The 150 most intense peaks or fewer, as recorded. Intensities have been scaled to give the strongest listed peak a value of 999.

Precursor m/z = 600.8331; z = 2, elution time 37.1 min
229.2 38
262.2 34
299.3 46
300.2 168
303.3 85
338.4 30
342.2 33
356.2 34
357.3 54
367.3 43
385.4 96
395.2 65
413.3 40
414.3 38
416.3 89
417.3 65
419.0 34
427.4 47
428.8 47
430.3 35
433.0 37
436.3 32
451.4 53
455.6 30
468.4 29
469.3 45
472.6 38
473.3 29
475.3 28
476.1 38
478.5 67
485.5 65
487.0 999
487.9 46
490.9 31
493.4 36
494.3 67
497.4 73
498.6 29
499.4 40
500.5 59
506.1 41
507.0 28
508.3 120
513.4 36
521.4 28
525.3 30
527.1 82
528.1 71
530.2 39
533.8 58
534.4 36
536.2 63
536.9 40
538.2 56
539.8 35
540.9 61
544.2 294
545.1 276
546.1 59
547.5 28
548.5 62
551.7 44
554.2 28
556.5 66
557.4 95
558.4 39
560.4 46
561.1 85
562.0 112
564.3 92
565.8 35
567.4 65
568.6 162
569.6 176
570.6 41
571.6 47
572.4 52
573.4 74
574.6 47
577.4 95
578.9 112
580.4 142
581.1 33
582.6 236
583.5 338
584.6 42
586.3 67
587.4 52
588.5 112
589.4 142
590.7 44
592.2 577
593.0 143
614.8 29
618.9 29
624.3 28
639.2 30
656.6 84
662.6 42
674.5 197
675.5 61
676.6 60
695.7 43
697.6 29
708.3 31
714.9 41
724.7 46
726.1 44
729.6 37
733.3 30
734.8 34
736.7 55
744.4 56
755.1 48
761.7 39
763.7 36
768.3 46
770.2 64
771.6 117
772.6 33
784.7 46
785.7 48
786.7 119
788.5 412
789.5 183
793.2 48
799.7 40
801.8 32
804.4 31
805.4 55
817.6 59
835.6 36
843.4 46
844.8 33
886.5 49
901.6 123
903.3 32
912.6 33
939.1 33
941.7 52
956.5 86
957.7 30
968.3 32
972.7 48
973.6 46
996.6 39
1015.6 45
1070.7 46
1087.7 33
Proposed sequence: IDALNEEIKR
Confidence: high
Elemental formula: C51H89N15O18; Matched intensity: 29%; Source protein: Chromosome partition protein Smc (smc, A0AB74R098); Taxon: Clostridioides difficile; Order not shown by the fragments: K9-R10
Peaks accounted for:
y8++	487.0
p-H2O++	592.2
y6	788.5
y5	674.5
y6 isotope	789.5
b3	300.2
y7	901.6
y6-NH3	771.6
a4	385.4
y3	416.3
y2	303.3
y5 isotope	675.5
b4	413.3
b2	229.2
y9	1087.7
y6-NH3 isotope	772.6

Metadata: Taxonomy: Clostridioides difficile 050-P50-2011. Cells lysed by sonication in urea/thiourea/CHAPS buffer, acetone precipitation, SDS-PAGE with lanes cut into 10 slices, in-gel trypsin digestion; nanoLC (self-packed C18, 80 min acetic acid/acetonitrile gradient) on an Orbitrap Elite. Recorded for this sample: material: cells (cytoplasmic proteome); genotype: wild type; treatment: high iron; dose: 15 µM iron; time: exponential growth phase; medium: Clostridium difficile minimal medium (CDMM). The digest was prepared with trypsin. Note that the data were acquired on LTQ Orbitrap Elite with CID fragmentation. Fragments were measured at unit resolution, so match them within 0.5 m/z.